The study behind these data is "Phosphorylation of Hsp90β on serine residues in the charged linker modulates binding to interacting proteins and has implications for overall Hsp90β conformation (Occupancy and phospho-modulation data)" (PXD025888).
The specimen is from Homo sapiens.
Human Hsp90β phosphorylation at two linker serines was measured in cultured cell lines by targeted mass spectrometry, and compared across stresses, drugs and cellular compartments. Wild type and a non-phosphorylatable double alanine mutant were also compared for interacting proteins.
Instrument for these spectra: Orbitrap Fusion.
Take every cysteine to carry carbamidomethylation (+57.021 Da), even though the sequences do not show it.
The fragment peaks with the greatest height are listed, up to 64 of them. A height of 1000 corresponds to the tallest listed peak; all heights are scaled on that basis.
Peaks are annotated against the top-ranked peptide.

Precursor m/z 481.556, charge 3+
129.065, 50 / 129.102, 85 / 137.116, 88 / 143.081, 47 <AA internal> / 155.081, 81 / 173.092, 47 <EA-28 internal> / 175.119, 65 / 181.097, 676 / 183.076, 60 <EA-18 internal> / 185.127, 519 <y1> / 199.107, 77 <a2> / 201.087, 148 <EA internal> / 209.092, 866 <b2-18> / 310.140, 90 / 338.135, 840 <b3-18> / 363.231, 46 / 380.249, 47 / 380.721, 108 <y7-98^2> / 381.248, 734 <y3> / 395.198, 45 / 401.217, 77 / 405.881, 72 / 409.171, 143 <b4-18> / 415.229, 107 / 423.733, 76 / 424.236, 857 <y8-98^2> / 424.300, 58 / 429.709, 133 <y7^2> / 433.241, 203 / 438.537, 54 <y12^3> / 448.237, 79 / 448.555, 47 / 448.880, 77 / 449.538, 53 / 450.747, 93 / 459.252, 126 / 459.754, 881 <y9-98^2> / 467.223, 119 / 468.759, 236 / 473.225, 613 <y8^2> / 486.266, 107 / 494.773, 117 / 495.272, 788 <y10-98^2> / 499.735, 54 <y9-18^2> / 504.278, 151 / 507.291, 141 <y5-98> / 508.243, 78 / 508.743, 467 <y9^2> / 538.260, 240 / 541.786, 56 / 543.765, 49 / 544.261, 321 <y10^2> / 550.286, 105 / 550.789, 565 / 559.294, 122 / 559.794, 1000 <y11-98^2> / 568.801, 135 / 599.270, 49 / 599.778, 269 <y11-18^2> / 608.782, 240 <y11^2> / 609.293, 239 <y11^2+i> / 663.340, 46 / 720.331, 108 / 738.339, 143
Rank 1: EPEAASSR(+10.01)GS(+79.97)PVR(+10.01)
Estimated probability: 90%
Other contenders: EPEAASS(+79.97)R(+10.01)GSPVR(+10.01) (5%)
Calculated monoisotopic mass: 1441.6466 Da
Share of listed intensity explained: 67%
Source protein: Ubiquitin carboxyl-terminal hydrolase 39 (USP39, Q53GS9)
Protein positions: 37-49
Order not shown by the fragments: S7-S10, P11-V12